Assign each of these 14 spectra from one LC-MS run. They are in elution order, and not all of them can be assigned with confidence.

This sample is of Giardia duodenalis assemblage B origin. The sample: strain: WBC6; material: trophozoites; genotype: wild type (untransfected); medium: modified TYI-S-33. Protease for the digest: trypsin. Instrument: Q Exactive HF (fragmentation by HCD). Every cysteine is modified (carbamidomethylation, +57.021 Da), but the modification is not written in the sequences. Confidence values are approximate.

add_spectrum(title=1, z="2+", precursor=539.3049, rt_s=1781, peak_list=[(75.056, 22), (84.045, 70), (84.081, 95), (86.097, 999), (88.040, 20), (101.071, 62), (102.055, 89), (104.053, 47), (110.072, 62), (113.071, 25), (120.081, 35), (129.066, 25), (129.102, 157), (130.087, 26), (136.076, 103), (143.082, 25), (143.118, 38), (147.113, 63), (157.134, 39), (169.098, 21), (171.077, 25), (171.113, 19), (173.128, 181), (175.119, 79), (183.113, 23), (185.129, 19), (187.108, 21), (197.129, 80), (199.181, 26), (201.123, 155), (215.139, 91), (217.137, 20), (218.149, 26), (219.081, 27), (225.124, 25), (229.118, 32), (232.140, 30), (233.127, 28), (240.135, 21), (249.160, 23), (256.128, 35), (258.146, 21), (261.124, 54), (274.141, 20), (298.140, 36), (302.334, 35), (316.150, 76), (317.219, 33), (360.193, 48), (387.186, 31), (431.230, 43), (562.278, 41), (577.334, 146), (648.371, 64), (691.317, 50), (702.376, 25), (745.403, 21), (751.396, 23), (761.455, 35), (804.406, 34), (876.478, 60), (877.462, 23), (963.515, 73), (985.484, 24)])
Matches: {"ISDLAPYVAK with an M+1 precursor": "almost certain, 99%"}
Intensity explained: 68%
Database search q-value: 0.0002
Stretches of unproven order: P6-Y7
Marked peaks:
84.081 → Imm-K-NH3
86.097 → Imm-L/I
88.040 → Imm-D
129.102 → y1-H2O
130.087 → y1-NH3
136.076 → Imm-Y
143.118 → int VA-CO
147.113 → y1
157.134 → int LA-CO
169.098 → int AP
171.113 → int VA
173.128 → a2
183.113 → b2-H2O
185.129 → int LA
201.123 → b2
218.149 → y2
229.118 → int DL
233.127 → int PY-CO
261.124 → int PY
298.140 → b3-H2O
316.150 → b3
317.219 → y3
360.193 → int PYV
387.186 → int SDLA
431.230 → int APYV
577.334 → y5
648.371 → y6
761.455 → y7
876.478 → y8
963.515 → y9

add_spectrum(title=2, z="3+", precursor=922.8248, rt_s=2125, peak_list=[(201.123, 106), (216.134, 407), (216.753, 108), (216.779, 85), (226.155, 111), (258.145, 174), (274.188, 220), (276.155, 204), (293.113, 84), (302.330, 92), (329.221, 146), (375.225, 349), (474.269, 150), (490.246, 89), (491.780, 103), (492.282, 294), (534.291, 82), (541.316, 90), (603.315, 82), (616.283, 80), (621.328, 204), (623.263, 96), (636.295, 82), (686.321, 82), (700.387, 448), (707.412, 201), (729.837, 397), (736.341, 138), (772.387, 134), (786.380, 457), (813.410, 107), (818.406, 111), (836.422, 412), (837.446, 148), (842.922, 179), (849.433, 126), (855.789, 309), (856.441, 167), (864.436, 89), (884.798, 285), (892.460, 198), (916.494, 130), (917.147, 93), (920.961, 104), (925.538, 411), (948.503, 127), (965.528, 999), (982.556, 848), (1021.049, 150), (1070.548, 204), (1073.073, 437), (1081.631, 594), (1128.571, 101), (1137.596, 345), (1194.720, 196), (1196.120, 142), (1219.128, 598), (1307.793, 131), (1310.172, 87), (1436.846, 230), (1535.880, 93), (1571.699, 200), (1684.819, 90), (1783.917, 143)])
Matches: {"ISKYESQPCHVELIVGPKPLDVEK with an M+1 precursor": "almost certain, 99%"}
Intensity explained: 83%
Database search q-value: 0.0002
Stretches of unproven order: S6-Q7, P8-H10, P17-K18, P19-L20
Marked peaks:
201.123 → b2
216.134 → int SK
226.155 → int PK
258.145 → y2-H2O
276.155 → y2
293.113 → int YE
329.221 → b3
375.225 → y3
474.269 → b4-H2O
490.246 → y4
491.780 → y9++
492.282 → b4
541.316 → y10++
603.315 → b5-H2O
621.328 → b5
623.263 → int PCHVE
700.387 → y6
729.837 → b12++
736.341 → int PCHVEL
786.380 → b13++
818.406 → b7-H2O
836.422 → b7
842.922 → b14++
855.789 → y22+++
884.798 → y23+++
892.460 → b15++
916.494 → p-H2O+++
920.961 → b16++
925.538 → y8
965.528 → y17++
982.556 → y9
1021.049 → y18-NH3++
1073.073 → y19++
1081.631 → y10
1128.571 → y20-H2O++
1137.596 → y20++
1194.720 → y11
1196.120 → b21++
1219.128 → y21++
1307.793 → y12
1310.172 → b23++
1436.846 → y13
1535.880 → y14
1684.819 → b14
1783.917 → b15

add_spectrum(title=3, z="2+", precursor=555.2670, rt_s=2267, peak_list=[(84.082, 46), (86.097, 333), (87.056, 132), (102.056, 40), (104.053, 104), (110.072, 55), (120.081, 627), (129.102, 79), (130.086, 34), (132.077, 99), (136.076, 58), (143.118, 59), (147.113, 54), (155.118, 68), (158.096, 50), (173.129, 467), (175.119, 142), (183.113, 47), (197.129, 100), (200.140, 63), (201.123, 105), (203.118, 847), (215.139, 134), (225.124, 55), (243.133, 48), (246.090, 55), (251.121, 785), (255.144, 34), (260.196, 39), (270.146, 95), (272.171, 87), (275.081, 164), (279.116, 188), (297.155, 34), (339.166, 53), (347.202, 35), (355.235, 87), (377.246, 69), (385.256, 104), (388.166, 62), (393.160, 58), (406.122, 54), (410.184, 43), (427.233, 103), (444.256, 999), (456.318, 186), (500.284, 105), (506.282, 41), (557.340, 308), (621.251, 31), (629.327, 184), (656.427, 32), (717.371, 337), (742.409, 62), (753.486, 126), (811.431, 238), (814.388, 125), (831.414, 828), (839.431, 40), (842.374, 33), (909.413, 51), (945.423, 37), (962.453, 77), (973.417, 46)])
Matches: {"FMNCLPATR": "almost certain, 99%"}
Precursor error: +3.3 ppm
Intensity explained: 57%
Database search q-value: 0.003
Stretches of unproven order: A7-T8
Marked peaks:
86.097 → Imm-L/I
87.056 → Imm-N
104.053 → Imm-M
120.081 → Imm-F
175.119 → y1
246.090 → int MN
251.121 → a2
270.146 → int PAT
275.081 → int NC
279.116 → b2
347.202 → y3
388.166 → int NCL
393.160 → b3
406.122 → int MNC
427.233 → y4-NH3
444.256 → y4
557.340 → y5
717.371 → y6
814.388 → y7-NH3
831.414 → y7
945.423 → y8-NH3
962.453 → y8

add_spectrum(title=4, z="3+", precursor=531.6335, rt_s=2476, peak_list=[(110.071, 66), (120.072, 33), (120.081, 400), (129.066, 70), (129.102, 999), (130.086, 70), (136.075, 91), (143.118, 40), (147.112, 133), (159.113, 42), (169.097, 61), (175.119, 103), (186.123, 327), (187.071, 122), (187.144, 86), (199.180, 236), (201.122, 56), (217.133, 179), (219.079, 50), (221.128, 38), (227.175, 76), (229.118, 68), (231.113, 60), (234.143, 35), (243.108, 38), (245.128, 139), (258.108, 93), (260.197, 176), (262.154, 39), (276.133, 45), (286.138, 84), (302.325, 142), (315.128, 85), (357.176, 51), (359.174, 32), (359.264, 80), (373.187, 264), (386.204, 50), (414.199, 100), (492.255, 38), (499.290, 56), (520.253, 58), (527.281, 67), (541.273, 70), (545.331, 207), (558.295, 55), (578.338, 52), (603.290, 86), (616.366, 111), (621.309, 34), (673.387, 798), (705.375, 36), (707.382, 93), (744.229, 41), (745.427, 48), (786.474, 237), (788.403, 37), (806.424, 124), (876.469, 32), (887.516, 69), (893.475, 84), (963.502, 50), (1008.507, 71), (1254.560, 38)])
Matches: {"GKPFQFTLGAGEVIK with an M+1 precursor": "almost certain, 99%"}
Intensity explained: 71%
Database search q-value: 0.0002
Stretches of unproven order: G1-K2, P3-Q5, G11-E12
Marked peaks:
120.081 → Imm-F
129.066 → int GA
129.102 → y1-H2O
130.086 → y1-NH3
147.112 → y1
169.097 → b2-NH3
186.123 → b2
187.071 → int GE
201.122 → int EV-CO
217.133 → int PF-CO
229.118 → int EV
245.128 → int PF
258.108 → int AGE
260.197 → y2
276.133 → int FQ
286.138 → int GEV
315.128 → int GAGE
357.176 → int AGEV
359.264 → y3
373.187 → int PFQ
520.253 → int PFQF
541.273 → b5-NH3
545.331 → y5
558.295 → b5
616.366 → y6
673.387 → y7
705.375 → b6
786.474 → y8
788.403 → b7-H2O
806.424 → b7
887.516 → y9

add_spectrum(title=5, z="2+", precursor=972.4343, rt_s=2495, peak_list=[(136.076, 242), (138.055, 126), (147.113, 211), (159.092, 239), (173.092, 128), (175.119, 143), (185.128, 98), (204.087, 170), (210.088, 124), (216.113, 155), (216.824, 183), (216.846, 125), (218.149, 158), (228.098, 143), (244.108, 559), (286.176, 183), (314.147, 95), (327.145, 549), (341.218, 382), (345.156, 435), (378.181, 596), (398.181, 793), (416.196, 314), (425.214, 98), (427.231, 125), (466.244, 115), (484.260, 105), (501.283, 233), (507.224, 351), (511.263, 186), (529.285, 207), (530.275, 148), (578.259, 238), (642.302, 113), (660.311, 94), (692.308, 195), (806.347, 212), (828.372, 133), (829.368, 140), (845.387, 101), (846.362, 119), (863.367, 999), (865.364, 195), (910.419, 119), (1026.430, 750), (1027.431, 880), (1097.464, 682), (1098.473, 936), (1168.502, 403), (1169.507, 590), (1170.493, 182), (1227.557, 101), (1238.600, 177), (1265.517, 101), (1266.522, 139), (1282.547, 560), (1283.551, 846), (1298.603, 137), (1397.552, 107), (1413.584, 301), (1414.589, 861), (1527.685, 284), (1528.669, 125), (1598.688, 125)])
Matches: {"GWTALMNAAYGNNAECAK with an M+2 precursor": "almost certain, 98%"}
Intensity explained: 78%
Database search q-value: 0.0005
Stretches of unproven order: G1-W2
Marked peaks:
136.076 → Imm-Y
147.113 → y1
159.092 → Imm-W
173.092 → int TA
185.128 → int AL
216.113 → a2
218.149 → y2
244.108 → b2
286.176 → int TAL
327.145 → b3-H2O
345.156 → b3
378.181 → y3
398.181 → b4-H2O
416.196 → b4
507.224 → y4
511.263 → b5-H2O
578.259 → y5
642.302 → b6-H2O
660.311 → b6
692.308 → y6
806.347 → y7
828.372 → b8-NH3
829.368 → b8-NH3 isotope
845.387 → b8
863.367 → y8
1026.430 → y9
1027.431 → y9 isotope
1097.464 → y10
1098.473 → y10 isotope
1168.502 → y11
1169.507 → y11 isotope
1265.517 → y12-NH3
1266.522 → y12-NH3 isotope
1282.547 → y12
1283.551 → y12 isotope
1413.584 → y13
1414.589 → y13 isotope

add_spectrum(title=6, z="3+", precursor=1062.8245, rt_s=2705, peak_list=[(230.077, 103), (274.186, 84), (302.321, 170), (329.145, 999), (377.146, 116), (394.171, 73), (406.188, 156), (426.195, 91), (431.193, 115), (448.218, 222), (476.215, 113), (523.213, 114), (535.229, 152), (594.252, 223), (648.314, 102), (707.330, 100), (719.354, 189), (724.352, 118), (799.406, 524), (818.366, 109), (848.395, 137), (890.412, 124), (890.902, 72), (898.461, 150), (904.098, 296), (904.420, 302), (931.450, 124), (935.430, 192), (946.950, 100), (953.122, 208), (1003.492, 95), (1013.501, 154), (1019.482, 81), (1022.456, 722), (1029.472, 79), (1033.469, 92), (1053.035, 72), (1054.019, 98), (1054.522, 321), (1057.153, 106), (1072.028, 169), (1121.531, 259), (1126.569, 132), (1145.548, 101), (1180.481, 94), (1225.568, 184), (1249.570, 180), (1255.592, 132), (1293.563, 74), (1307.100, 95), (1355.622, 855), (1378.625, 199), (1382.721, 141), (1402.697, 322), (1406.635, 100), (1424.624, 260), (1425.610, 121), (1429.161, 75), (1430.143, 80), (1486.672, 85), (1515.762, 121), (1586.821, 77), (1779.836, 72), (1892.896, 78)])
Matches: {"VNDFPYCFHLLSGEKEQVSSEALEACR with an M+1 precursor": "almost certain, 99%"}
Intensity explained: 59%
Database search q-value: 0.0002
Stretches of unproven order: S12-K15, A25-R27
Marked peaks:
230.077 → int ND
329.145 → b3
377.146 → int NDF
406.188 → y3
448.218 → a4
476.215 → b4
523.213 → int DFPY
535.229 → y4
648.314 → y5
719.354 → y6
818.366 → int PYCFHL
848.395 → y7
890.412 → y16++
904.420 → b15++
935.430 → y8
946.950 → y17++
1003.492 → y18++
1022.456 → y9
1029.472 → y26+++
1072.028 → y19++
1121.531 → y10
1145.548 → y20++
1180.481 → b9
1225.568 → y21++
1249.570 → y11
1293.563 → b10
1307.100 → y22++
1355.622 → y23++
1378.625 → y12
1406.635 → b11
1429.161 → y24++
1486.672 → y25++
1779.836 → y16
1892.896 → y17

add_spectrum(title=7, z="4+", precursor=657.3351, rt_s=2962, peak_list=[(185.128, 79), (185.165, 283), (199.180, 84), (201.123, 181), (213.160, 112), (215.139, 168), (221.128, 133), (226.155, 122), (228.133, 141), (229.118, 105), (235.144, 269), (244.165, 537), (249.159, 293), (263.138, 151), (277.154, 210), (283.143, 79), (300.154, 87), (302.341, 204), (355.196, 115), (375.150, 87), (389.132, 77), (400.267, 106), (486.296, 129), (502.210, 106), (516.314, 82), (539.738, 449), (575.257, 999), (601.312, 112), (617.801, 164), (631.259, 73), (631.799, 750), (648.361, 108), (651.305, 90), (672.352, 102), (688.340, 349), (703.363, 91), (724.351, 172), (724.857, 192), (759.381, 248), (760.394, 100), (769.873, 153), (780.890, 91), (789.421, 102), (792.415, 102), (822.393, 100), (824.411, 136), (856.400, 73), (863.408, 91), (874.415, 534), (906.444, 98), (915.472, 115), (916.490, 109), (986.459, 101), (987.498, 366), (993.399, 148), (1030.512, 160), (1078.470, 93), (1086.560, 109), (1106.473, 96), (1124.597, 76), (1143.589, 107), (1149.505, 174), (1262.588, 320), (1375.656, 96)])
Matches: {"HYYQNTDALIYVIDSADLEPKR with an M+2 precursor": "more likely than not, 65%", "something else": "less likely, 35%"}
Marked peaks:
400.267 → y3
703.363 → y12++
915.472 → y8
993.399 → b8
1030.512 → y9
1106.473 → b9
1143.589 → y10

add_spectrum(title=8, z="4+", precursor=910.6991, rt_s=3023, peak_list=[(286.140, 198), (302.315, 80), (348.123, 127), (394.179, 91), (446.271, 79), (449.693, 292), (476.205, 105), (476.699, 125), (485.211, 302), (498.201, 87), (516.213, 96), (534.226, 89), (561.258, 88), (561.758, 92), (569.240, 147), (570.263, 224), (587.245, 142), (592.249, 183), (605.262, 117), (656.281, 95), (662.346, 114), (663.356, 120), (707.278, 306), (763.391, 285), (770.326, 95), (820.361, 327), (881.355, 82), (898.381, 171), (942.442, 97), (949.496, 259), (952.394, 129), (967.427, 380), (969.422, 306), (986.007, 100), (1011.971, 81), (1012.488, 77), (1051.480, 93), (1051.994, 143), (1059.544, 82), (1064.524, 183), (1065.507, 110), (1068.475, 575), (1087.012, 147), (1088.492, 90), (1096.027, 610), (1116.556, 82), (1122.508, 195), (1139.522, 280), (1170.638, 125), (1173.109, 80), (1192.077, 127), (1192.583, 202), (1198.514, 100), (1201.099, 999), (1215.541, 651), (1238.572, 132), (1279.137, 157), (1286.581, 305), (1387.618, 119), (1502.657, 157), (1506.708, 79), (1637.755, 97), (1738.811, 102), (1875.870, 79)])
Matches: {"QHFDGAGGQALGVPLPAFHTMQSNLDSVTSESIAR with an M+1 precursor": "almost certain, 99%"}
Intensity explained: 54%
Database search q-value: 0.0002
Stretches of unproven order: Q1-A6, P14-L15, P16-A17, M21-L25, S27-V28, S30-E31, S32-R35
Marked peaks:
446.271 → y4
449.693 → b9++
476.205 → b10-H2O++
476.699 → b10-NH3++
485.211 → b10++
561.258 → b12-H2O++
561.758 → b12-NH3++
570.263 → b12++
656.281 → b6
662.346 → y6
663.356 → int PLPAFH
763.391 → y7
770.326 → b8
881.355 → b9-NH3
898.381 → b9
949.496 → y9
952.394 → b10-NH3
969.422 → b10
1011.971 → y18++
1064.524 → y10
1087.012 → y20-H2O++
1096.027 → y20++
1122.508 → b12-NH3
1139.522 → b12
1192.077 → y22-H2O++
1192.583 → y22-NH3++
1201.099 → y22++
1238.572 → b13
1279.137 → y24++
1637.755 → y15
1738.811 → y16
1875.870 → y17

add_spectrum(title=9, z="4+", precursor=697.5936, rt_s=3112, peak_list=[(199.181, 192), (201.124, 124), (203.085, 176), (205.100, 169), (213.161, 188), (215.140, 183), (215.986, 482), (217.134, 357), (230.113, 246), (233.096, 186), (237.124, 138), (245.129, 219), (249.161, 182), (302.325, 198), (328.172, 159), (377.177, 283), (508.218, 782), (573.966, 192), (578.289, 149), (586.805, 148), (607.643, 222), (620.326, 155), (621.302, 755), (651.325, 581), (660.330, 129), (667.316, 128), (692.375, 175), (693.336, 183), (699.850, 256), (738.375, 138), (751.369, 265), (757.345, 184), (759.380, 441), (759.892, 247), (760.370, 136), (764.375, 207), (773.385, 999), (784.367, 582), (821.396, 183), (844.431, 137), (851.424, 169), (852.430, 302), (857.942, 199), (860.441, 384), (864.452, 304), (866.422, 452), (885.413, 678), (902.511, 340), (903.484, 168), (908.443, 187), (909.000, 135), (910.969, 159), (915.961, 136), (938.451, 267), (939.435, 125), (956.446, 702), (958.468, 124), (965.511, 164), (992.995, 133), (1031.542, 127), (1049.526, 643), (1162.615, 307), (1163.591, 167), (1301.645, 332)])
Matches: {"IVHNYHTHGLEPFWVATYLMSDR with an M+1 precursor": "almost certain, 99%"}
Intensity explained: 48%
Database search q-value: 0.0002
Stretches of unproven order: I1-V2, H3-H6, T7-L10, S21-R23
Marked peaks:
213.161 → b2
217.134 → int PF-CO
245.129 → int PF
377.177 → y3
508.218 → y4
578.289 → b10-NH3++
586.805 → b10++
621.302 → y5
651.325 → b11++
699.850 → b12++
760.370 → b19+++
764.375 → b6
773.385 → b13++
784.367 → y6
866.422 → b14++
885.413 → y7
915.961 → b15++
938.451 → y8-H2O
939.435 → y8-NH3
956.446 → y8
992.995 → b17-H2O++
1301.645 → b11

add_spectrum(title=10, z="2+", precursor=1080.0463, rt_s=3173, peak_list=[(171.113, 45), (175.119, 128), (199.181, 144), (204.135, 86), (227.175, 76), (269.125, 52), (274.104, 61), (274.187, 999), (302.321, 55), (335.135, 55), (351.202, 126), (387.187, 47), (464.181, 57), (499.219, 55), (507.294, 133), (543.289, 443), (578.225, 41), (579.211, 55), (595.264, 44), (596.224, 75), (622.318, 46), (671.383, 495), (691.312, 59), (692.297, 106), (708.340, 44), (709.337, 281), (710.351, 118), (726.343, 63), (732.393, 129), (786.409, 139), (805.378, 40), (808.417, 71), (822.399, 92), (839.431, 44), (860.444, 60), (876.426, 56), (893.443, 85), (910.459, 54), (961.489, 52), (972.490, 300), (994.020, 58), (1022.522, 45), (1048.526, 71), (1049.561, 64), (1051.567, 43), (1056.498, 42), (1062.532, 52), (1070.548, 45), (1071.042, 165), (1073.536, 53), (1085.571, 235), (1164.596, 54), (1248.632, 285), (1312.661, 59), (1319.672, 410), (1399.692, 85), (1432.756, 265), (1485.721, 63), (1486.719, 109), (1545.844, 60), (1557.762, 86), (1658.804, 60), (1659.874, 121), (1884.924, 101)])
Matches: {"NGPTENLLAYLWDKPGDVR with an M+1 precursor": "almost certain, 99%"}
Intensity explained: 68%
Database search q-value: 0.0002
Stretches of unproven order: T4-E5, P15-D17
Marked peaks:
175.119 → y1
199.181 → int LL-CO
227.175 → int LL
269.125 → b3
274.187 → y2
499.219 → b5
543.289 → y5
596.224 → b6-NH3
671.383 → y6
708.340 → b7-H2O
726.343 → b7
786.409 → y7
808.417 → b14++
822.399 → b8-NH3
839.431 → b8
893.443 → b9-NH3
910.459 → b9
972.490 → y8
994.020 → y17++
1022.522 → y18++
1056.498 → b10-NH3
1070.548 → p-H2O++
1071.042 → p-NH3++
1073.536 → b10
1085.571 → y9
1248.632 → y10
1319.672 → y11
1432.756 → y12
1545.844 → y13
1659.874 → y14
1884.924 → b17

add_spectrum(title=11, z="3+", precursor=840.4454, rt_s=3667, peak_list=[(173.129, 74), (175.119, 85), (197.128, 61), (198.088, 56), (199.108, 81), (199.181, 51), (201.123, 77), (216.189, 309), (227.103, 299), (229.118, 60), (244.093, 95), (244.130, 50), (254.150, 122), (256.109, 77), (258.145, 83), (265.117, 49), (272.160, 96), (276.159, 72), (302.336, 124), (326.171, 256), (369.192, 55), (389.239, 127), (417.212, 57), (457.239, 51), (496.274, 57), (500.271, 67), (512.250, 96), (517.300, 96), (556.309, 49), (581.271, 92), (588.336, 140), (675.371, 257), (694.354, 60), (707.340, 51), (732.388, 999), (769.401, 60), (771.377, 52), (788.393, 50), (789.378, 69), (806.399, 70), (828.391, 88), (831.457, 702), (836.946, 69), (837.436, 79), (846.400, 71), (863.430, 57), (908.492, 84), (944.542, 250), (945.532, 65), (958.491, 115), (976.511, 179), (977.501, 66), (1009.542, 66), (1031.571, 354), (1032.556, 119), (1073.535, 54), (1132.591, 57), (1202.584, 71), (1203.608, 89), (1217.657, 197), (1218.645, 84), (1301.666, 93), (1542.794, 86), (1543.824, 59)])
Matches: {"GITYANSVGLPEVWSLVGSAQLEK with an M+1 precursor": "almost certain, 99%"}
Intensity explained: 71%
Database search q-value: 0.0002
Stretches of unproven order: G1-T3, Y4-S7, P11-E12, E23-K24
Marked peaks:
173.129 → int SL-CO
199.108 → int PE-CO
201.123 → int SL
227.103 → int PE
229.118 → int EV
244.130 → int SVG
254.150 → b3-H2O
258.145 → y2-H2O
265.117 → int TY
272.160 → b3
276.159 → y2
326.171 → int PEV
389.239 → y3
417.212 → b4-H2O
500.271 → y4-NH3
512.250 → int PEVW
517.300 → y4
588.336 → y5
675.371 → y6
707.340 → b7
732.388 → y7
788.393 → b8-H2O
789.378 → b8-NH3
806.399 → b8
831.457 → y8
846.400 → b9-NH3
863.430 → b9
944.542 → y9
958.491 → b10-H2O
976.511 → b10
1031.571 → y10
1202.584 → b12
1217.657 → y11
1301.666 → b13
1542.794 → y14

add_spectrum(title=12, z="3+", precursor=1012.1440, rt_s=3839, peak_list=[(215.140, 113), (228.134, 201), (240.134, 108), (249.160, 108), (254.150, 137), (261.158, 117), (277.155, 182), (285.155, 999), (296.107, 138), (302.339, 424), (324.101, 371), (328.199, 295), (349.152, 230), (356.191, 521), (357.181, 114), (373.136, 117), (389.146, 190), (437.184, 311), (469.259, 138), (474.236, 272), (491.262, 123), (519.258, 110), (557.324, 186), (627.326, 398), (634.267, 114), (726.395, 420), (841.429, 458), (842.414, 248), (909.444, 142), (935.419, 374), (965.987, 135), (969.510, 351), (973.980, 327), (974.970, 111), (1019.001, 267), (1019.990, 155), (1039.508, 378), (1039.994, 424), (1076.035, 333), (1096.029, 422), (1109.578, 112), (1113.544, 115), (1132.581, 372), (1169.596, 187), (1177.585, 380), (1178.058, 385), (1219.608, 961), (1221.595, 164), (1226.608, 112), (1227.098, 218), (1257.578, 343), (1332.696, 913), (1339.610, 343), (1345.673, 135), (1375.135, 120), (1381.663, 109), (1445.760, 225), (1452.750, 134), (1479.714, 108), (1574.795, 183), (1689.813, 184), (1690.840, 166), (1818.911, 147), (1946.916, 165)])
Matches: {"GLNAYCYLMEQDEIISYKDVSAFFR with an M+2 precursor": "almost certain, 98%"}
Intensity explained: 63%
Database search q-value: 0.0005
Stretches of unproven order: G1-N3, Q11-D12, S21-A22, F23-R25
Marked peaks:
228.134 → int LN
249.160 → int YL-CO
277.155 → int YL
285.155 → b3
296.107 → int YC-CO
324.101 → int YC
328.199 → a4
349.152 → int NAY
356.191 → b4
373.136 → int EQD
389.146 → int MEQ
437.184 → int CYL
469.259 → y3
491.262 → a5
519.258 → b5
627.326 → y5
726.395 → y6
841.429 → y7
909.444 → y15++
969.510 → y8
973.980 → y16++
1039.508 → y17++
1096.029 → y18++
1132.581 → y9
1177.585 → y19++
1219.608 → y10
1257.578 → y20++
1332.696 → y11
1445.760 → y12
1479.714 → y24-NH3++
1574.795 → y13
1946.916 → y16

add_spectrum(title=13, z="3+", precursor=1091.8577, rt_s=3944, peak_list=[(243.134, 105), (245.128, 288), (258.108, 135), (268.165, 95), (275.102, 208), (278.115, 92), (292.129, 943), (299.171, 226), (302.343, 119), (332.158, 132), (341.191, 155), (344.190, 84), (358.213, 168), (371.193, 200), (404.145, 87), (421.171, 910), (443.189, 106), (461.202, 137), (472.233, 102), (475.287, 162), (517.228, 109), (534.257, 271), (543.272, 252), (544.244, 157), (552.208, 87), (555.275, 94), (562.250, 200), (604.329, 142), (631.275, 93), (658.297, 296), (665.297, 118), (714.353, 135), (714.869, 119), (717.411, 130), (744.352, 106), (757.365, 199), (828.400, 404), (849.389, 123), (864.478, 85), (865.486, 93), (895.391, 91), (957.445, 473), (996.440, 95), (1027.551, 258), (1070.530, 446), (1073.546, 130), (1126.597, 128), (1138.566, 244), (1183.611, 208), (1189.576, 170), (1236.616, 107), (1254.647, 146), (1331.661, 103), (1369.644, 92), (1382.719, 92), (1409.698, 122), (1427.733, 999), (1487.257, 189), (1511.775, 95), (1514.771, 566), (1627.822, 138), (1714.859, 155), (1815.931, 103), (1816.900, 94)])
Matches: {"YQEIMTETPFSETSLSPFLLEAVDAMGHK with an M+2 precursor": "almost certain, 99%"}
Intensity explained: 68%
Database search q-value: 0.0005
Stretches of unproven order: Y1-Q2, T6-E7, P9-E12, T13-L15, P17-F18, G27-K29
Marked peaks:
243.134 → int EI
245.128 → int PF
258.108 → int QE
275.102 → b2-NH3
292.129 → b2
332.158 → int PFS
341.191 → y3
358.213 → int PFL
371.193 → int QEI
404.145 → b3-NH3
421.171 → b3
461.202 → int PFSE
472.233 → y4
517.228 → b4-NH3
534.257 → b4
543.272 → y5
562.250 → int PFSET
658.297 → y6
665.297 → b5
757.365 → y7
828.400 → y8
895.391 → b7
957.445 → y9
996.440 → b8
1070.530 → y10
1138.566 → y21++
1183.611 → y11
1369.644 → y25++
1427.733 → y13
1514.771 → y14
1815.931 → y17

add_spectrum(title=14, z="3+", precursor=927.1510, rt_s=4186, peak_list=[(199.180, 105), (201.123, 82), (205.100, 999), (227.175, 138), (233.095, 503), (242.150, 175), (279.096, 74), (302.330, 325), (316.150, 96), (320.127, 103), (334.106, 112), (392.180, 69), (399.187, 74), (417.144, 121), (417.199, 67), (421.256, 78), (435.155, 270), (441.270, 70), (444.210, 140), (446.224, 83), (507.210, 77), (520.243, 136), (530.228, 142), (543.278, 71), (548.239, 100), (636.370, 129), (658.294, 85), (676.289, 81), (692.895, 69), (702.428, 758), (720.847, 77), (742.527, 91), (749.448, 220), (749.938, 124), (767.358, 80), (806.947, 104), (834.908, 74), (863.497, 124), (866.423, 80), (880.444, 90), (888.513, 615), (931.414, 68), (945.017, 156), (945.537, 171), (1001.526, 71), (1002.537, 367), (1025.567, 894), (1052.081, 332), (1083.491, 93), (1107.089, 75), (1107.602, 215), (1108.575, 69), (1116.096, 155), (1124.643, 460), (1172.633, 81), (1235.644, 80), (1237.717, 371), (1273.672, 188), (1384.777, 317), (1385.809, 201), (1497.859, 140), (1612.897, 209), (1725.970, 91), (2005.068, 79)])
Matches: {"TMSDLQVDYLDLFLVHWPLAFVR with an M+1 precursor": "almost certain, 99%"}
Intensity explained: 78%
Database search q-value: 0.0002
Stretches of unproven order: T1-M2, P18-A20, F21-R23
Marked peaks:
205.100 → a2
233.095 → b2
242.150 → int LQ
279.096 → int DY
316.150 → int SDL
320.127 → b3
334.106 → int MSD
392.180 → int DYL
417.144 → b4-H2O
421.256 → y3
435.155 → b4
444.210 → int SDLQ
507.210 → int DYLD
520.243 → a5
530.228 → b5-H2O
548.239 → b5
658.294 → b6-H2O
676.289 → b6
692.895 → y11++
702.428 → y6
749.448 → y12++
806.947 → y13++
863.497 → y14++
888.513 → y7
945.017 → y15++
1002.537 → y16++
1025.567 → y8
1052.081 → y17++
1107.089 → y18-H2O++
1107.602 → y9-NH3
1116.096 → y18++
1124.643 → y9
1172.633 → y19++
1237.717 → y10
1273.672 → y21++
1384.777 → y11
1497.859 → y12
1612.897 → y13
1725.970 → y14